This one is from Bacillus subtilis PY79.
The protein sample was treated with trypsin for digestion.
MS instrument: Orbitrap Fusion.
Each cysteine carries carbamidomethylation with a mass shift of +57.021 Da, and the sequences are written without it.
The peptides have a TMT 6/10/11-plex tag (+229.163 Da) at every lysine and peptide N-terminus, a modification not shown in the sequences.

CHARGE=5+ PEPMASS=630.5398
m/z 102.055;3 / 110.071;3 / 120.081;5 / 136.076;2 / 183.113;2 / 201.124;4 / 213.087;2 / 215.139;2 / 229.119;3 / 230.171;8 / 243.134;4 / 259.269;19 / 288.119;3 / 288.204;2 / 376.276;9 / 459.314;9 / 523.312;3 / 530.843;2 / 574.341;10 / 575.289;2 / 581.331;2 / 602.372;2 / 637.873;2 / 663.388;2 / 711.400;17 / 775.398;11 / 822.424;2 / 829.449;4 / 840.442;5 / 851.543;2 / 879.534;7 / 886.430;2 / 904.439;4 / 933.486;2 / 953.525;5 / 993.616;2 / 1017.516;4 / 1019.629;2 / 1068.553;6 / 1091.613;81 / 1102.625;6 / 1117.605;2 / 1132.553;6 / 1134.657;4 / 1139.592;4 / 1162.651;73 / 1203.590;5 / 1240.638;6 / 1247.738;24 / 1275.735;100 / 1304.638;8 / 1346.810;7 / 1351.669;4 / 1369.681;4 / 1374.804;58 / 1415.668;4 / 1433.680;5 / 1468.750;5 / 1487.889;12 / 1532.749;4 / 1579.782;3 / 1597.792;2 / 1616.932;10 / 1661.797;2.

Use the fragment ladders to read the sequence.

The precursor has m/z 630.5398 and charge 5+, which gives a neutral mass of 3147.663 Da.

y ladder, read from the C-terminal end, beginning with water plus a proton (19.018):
y1 376.276: +357.258 = K(+229.16)
y2 523.312: +147.036 = M(+15.99)
y4 775.398: +252.086 = possibly D + H (order not shown)
y5 904.439: +129.041 = E
y6 1017.516: +113.077 = L/I
y7 1132.553: +115.037 = D
y8 1203.590: +71.037 = A
y9 1304.638: +101.048 = T
y10 1433.680: +129.042 = E
y11 1532.749: +99.069 = V
y12 1661.797: +129.048 = E
Final y -> MH+: 1486.87 = an open gap

b series, N-terminal end first, starting from the mass of a proton (1.007):
b ion 879.534: +878.527 = an open gap
b ion 1091.613: +212.079 = possibly D + P (order not shown)
b ion 1162.651: +71.038 = A
b ion 1275.735: +113.084 = L/I
b ion 1374.804: +99.069 = V
b ion 1487.889: +113.085 = L/I
b ion 1616.932: +129.043 = E

The steps fix [gap 878.527][gap 212.079]ALVLEVETADLE[gap 252.086]M(+15.99)K, where a mass stands for residues that they leave open. I and L are not distinguished.

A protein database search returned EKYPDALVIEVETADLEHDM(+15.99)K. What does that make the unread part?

- (+229.16)-EK(+229.16)Y: calculated 878.527, observed 878.527
- PD: calculated 212.080, observed 212.079
- HD: calculated 252.086, observed 252.086
Peptide mass: 3147.662 Da (calculated).

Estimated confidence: 0.98
Assigned peaks: 1275.735 (b7), 1091.613 (b5), 1162.651 (b6), 1374.804 (b8), 1247.738 (a7), 711.400 (y4-CH4SO), 1487.889 (b9), 775.398 (y4), 1616.932 (b10), 574.341 (y3-CH4SO), 376.276 (y1), 459.314 (y2-CH4SO), 1304.638 (y9), 230.171 (tag ion), 1346.810 (a8), 879.534 (b3), 1240.638 (y9-CH4SO), 1068.553 (y7-CH4SO), 1132.553 (y7), 1203.590 (y8), 1468.750 (y11-CH4SO), 953.525 (y6-CH4SO), 840.442 (y5-CH4SO), 1433.680 (y10), 1017.516 (y6), 1134.657 (a6), 201.124 (int EV-CO), 1139.592 (y8-CH4SO), 1532.749 (y11), 1415.668 (y10-H2O), 1369.681 (y10-CH4SO), 904.439 (y5), 243.134 (int IE), 110.071 (imm. H), 288.119 (int TAD), 102.055 (imm. E), 229.119 (int EV), 523.312 (y2), 215.139 (int IE-CO), 851.543 (a3), 136.076 (imm. Y), 1597.792 (y12-CH4SO), 1661.797 (y12), 213.087 (int PD), 886.430 (y5-H2O)